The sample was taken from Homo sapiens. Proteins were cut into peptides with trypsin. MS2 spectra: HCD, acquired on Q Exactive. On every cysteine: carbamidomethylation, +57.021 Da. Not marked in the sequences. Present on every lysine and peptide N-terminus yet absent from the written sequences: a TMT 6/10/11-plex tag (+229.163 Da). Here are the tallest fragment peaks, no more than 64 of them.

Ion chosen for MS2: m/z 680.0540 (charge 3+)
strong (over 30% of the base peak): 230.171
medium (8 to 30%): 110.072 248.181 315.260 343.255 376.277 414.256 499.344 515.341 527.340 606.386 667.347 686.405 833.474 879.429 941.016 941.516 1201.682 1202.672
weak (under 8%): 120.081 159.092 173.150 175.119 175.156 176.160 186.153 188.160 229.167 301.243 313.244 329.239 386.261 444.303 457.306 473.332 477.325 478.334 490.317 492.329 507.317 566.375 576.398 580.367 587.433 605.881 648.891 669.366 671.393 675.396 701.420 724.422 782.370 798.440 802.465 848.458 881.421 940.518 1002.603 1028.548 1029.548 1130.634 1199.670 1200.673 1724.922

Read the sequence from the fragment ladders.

Precursor (3+) at m/z 680.0540: neutral mass 2037.140 Da.

The y-ion series, read from the C-terminus, with a start of 19.018 (water plus a proton):
y1 376.277: +357.259 = K(+229.16)
y2 507.317: +131.040 = M
y3 667.347: +160.030 = C(+57.02)
y4 782.370: +115.023 = D
y5 879.429: +97.059 = P
From the last y ion up to MH+: 1158.72 = a stretch of undetermined residues

b ladder as read from the N-terminus, with a proton (1.007) as the base:
b1 343.255: +342.248 = L/I with the terminal +229.16
b2 444.303: +101.048 = T
b3 515.341: +71.038 = A
b4 701.420: +186.079 = W
b5 802.465: +101.045 = T

b 802.465 plus y 879.429 differs from the neutral mass plus two protons by 357.26 = K(+229.16)

The matching sequence is LTAWTKPDCMK, which has a calculated mass of 2037.136 Da. Caveat: nothing in these steps tells L from I.

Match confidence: firm
Interpreted peaks:
230.171 → whole tag
376.277 → y1+
879.429 → y5+
667.347 → y3+
343.255 → b1+
515.341 → b3+
686.405 → b8++
315.260 → a1+
444.303 → b2+
701.420 → b4+
580.367 → b6++
159.092 → immonium W
848.458 → y10++
802.465 → b5+
507.317 → y2+
671.393 → int. TKPD
669.366 → y7++
782.370 → y4+